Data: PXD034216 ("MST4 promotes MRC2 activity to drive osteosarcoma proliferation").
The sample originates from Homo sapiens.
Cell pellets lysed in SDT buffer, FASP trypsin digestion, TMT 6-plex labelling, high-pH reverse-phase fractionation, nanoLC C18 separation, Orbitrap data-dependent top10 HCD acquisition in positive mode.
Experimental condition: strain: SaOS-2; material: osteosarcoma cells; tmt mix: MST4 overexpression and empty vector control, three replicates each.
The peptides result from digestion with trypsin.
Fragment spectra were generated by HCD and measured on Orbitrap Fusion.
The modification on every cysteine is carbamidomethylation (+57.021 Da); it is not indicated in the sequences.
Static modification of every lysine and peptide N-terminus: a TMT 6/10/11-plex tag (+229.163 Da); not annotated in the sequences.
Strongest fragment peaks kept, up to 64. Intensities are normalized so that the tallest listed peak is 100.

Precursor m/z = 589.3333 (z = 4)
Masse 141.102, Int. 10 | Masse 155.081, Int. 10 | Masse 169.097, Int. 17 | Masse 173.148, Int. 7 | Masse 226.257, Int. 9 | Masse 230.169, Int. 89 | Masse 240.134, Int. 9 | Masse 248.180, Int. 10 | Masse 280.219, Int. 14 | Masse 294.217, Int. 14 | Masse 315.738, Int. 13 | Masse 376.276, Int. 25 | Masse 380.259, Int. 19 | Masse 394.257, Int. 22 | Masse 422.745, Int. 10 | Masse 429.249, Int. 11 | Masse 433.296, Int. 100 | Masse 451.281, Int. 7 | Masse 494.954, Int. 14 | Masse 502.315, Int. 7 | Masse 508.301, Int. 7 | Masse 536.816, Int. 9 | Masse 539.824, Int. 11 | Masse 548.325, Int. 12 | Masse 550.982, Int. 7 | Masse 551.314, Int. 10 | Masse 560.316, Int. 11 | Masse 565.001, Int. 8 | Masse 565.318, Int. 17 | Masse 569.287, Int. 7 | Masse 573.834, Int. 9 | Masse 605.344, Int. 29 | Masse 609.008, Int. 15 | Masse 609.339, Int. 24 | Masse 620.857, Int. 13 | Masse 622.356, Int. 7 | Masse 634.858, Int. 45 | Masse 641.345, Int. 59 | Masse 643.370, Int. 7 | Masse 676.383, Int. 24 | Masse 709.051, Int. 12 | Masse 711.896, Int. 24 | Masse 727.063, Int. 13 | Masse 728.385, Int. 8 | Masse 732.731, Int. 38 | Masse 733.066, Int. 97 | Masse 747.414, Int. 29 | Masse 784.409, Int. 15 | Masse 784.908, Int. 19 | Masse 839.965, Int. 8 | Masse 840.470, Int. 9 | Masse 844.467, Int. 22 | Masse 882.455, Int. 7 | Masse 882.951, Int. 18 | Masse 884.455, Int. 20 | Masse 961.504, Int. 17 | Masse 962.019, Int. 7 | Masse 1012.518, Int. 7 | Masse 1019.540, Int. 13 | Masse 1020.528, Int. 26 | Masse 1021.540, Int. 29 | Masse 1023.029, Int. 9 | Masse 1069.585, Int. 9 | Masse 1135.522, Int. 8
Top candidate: KAEGGGGGGRPGAPAAGDGK
ID confidence: very strong, 99%
Modifications: only the fixed ones | Monoisotopic mass: 2353.3071 Da | Precursor mass error: -1.3 ppm | Matched intensity: 59% | Organism: Homo sapiens | Order not shown by the fragments: A2-E3, P11-A13
Fragment assignments: 376.276 = y1 | 433.296 = y2 | 548.325 = y3 | 605.344 = y4 | 676.383 = y5 | 747.414 = y6 | 844.467 = y7 | 422.745 = y7^2 | 1069.585 = y10 | 784.409 = y17^2 | 884.455 = y19^2 | 294.217 = b1^2 | 394.257 = b3^2 | 451.281 = b5^2 | 508.301 = b7^2 | 536.816 = b8^2 | 565.318 = b9^2 | 643.370 = b10^2 | 429.249 = b10^3 | 839.965 = b15^2 | 560.316 = b15^3 | 961.504 = b18^2 | 641.345 = b18^3 | 634.858 = b10-17^2 | 711.896 = b12-17^2 | 141.102 = int. AP-28 | 155.081 = int. PG | 169.097 = int. AP | 240.134 = int. APA | 230.169 = intact tag | 784.908 = y17^2 13C | 840.470 = b15^2 13C